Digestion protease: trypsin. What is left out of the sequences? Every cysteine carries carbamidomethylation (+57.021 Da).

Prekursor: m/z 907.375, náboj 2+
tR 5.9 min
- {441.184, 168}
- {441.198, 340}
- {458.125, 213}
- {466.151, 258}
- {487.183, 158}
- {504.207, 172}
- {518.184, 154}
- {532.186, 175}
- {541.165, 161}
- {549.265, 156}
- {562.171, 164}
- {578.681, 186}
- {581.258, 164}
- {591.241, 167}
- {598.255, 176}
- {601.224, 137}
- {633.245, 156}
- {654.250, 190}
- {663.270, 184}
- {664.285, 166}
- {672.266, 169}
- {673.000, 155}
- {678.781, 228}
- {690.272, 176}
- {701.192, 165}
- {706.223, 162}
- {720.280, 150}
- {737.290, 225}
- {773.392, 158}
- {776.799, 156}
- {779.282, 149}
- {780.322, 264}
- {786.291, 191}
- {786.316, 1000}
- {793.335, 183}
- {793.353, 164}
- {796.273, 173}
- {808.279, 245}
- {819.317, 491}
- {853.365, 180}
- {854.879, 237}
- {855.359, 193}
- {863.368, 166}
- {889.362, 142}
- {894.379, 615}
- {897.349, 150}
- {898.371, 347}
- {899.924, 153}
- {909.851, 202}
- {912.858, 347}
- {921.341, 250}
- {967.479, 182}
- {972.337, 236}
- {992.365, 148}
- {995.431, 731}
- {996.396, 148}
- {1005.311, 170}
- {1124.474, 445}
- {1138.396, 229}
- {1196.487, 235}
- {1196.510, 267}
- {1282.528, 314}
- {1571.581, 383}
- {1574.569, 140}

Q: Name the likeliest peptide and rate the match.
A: IECESAETTEDCIEK [very strong, 99%]

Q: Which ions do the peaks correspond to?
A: {"518.184": "internal EDCI", "549.265": "y4", "598.255": "y10^2+", "601.224": "b5-H2O", "664.285": "y5", "672.266": "b6-H2O", "690.272": "b6", "786.316": "y13^2+", "793.335": "y6", "819.317": "b7", "894.379": "y7", "898.371": "precursor-H2O^2+", "995.431": "y8", "1124.474": "y9", "1282.528": "y11", "1571.581": "y13"}

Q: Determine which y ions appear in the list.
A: y4, y5, y6, y7, y8, y9, y10, y11 and y13.

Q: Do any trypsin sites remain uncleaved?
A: No site was missed.